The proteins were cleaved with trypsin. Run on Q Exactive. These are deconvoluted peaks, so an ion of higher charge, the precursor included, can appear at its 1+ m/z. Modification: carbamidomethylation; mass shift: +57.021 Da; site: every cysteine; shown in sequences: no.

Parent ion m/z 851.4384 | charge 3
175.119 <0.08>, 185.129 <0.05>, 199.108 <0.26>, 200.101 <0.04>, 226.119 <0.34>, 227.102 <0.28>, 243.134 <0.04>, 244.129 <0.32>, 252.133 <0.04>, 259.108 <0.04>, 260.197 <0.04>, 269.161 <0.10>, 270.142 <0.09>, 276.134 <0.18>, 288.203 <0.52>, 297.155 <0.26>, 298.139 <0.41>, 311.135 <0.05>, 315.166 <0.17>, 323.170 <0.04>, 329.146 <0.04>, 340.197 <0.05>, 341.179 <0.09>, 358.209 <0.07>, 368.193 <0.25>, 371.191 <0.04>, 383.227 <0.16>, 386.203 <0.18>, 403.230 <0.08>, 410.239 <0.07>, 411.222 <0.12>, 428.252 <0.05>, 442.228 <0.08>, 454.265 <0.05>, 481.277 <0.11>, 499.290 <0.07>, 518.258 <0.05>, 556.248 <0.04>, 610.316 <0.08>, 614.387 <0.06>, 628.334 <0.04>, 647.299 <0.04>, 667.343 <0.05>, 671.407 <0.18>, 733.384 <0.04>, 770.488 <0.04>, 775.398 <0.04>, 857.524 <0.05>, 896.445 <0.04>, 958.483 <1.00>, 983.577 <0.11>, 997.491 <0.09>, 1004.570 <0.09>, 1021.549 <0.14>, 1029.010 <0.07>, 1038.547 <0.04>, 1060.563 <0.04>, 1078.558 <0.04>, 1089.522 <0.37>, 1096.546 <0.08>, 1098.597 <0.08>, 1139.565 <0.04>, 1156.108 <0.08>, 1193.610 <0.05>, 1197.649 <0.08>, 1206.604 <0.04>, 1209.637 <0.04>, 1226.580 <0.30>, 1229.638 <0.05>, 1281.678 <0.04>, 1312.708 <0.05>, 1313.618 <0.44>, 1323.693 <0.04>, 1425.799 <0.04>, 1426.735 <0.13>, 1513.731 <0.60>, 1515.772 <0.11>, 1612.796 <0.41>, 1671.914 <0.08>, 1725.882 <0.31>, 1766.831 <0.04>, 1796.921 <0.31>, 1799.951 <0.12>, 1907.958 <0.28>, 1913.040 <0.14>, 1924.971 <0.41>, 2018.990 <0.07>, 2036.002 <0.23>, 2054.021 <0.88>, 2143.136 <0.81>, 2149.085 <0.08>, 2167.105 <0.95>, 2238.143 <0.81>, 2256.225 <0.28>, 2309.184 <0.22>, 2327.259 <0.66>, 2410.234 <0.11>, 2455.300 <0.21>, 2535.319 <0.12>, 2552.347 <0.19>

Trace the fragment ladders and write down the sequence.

The precursor ion (m/z 851.4384, charge 3+) has a neutral mass of 2551.293 Da.

y series, C-terminal residue first, counted from water plus a proton (19.018):
y1 175.119: +156.101 = R
y2 288.203: +113.084 = L/I
y3 403.230: +115.027 = D
y4 518.258: +115.028 = D
y5 647.299: +129.041 = E
y? 958.483: +311.184 = residues left unassigned
y? 1089.522: +131.039 = M
y? 1226.580: +137.058 = H
y? 1313.618: +87.038 = S
y? 1513.731: +200.113 = a mass that would fit L/I + S, or T + V
y? 1612.796: +99.065 = V
y? 1725.882: +113.086 = L/I
y? 1796.921: +71.039 = A
y? 1924.971: +128.050 = Q
y? 2054.021: +129.050 = E
y? 2167.105: +113.084 = L/I
y? 2238.143: +71.038 = A
y? 2309.184: +71.041 = A
y? 2410.234: +101.050 = T
From: last y ion; to: whole peptide (MH+); difference: 142.07 = tentatively A + A

b series, read from the N-terminus, starting from a proton (1.007):
b? 244.129: +243.122 = a mass that would fit D + K, or R + S
b? 315.166: +71.037 = A
b? 386.203: +71.037 = A
b? 499.290: +113.087 = L/I
b? 628.334: +129.044 = E

Result: [gap 142.07]TAALEQALV[gap 200.113]SHM[gap 311.184]EDDLR, incomplete where a mass is shown. L stands for leucine or isoleucine, which have the same mass.

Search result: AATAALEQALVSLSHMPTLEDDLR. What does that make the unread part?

142.07: AA, 142.074 by calculation
200.113: SL, 200.116 by calculation
311.184: PTL, 311.185 by calculation
The whole peptide comes to 2551.295 Da, against 2551.293 measured.

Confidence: very high, 99%
Peak annotations: 175.119 = y1; 185.129 = internal AL; 199.108 = internal PT; 200.101 = internal QA; 226.119 = b3-H2O; 243.134 = internal LE; 244.129 = b3; 288.203 = y2; 297.155 = b4-H2O; 311.135 = internal EQA-H2O; 315.166 = b4; 329.146 = internal EQA; 358.209 = a5; 368.193 = b5-H2O; 371.191 = internal LEQ; 386.203 = b5; 403.230 = y3; 442.228 = internal ALEQ; 481.277 = b6-H2O; 499.290 = b6; 518.258 = y4; 610.316 = b7-H2O; 628.334 = b7; 647.299 = y5; 958.483 = y8; 1089.522 = y9; 1226.580 = y10; 1313.618 = y11; 1513.731 = y13; 1612.796 = y14; 1725.882 = y15; 1796.921 = y16; 1907.958 = y17-NH3; 1924.971 = y17; 2036.002 = y18-H2O; 2054.021 = y18; 2149.085 = y19-H2O; 2167.105 = y19; 2238.143 = y20; 2309.184 = y21; 2410.234 = y22